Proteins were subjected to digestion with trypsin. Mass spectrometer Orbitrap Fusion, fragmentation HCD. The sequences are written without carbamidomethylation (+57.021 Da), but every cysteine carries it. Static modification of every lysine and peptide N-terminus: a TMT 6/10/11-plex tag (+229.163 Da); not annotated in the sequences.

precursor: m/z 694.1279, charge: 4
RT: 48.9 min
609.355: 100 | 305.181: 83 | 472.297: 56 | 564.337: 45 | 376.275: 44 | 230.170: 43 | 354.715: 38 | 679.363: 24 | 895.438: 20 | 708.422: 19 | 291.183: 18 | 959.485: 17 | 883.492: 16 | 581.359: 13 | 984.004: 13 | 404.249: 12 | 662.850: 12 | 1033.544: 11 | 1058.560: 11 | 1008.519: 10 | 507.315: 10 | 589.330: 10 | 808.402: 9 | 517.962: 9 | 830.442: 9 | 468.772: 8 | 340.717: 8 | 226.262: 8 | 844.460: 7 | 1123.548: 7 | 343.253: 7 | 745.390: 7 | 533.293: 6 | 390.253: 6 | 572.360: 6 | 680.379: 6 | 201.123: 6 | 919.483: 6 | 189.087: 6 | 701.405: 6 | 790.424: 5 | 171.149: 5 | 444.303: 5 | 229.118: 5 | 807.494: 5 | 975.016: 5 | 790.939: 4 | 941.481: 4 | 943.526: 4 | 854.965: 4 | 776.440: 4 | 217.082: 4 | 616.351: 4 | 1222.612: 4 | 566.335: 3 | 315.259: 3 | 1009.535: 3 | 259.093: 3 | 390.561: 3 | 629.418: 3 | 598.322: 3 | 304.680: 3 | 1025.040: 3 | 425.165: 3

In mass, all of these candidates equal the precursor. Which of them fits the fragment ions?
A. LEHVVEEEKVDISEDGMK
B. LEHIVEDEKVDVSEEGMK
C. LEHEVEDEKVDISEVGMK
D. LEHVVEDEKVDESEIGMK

A
Matched b and y ions per candidate: 27 for A, 16 for B, 8 for C and 15 for D.

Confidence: secure
Peaks accounted for: 189.09 (internal SE-CO) | 201.12 (internal IS) | 217.08 (internal SE) | 229.12 (internal VE) | 230.17 (cleaved tag) | 259.09 (internal EE) | 305.18 (b3++) | 315.26 (a1) | 343.25 (b1) | 354.72 (b4++) | 376.28 (y1) | 404.25 (b5++) | 444.30 (a2) | 468.77 (b6++) | 472.30 (b2) | 507.32 (y2) | 517.96 (b9+++) | 533.29 (b7++) | 564.34 (y3) | 572.36 (internal KVD) | 581.36 (a3) | 589.33 (b11+++) | 609.36 (b3) | 616.35 (internal EEK) | 679.36 (y4) | 701.41 (internal EKVD) | 708.42 (b4) | 745.39 (internal EEEK) | 776.44 (b9++) | 807.49 (b5) | 808.40 (y5) | 854.97 (y11++) | 883.49 (b11++) | 895.44 (y6) | 919.48 (y12++) | 984.00 (y13++) | 1008.52 (y7) | 1033.54 (y14++) | 1123.55 (y8) | 1222.61 (y9)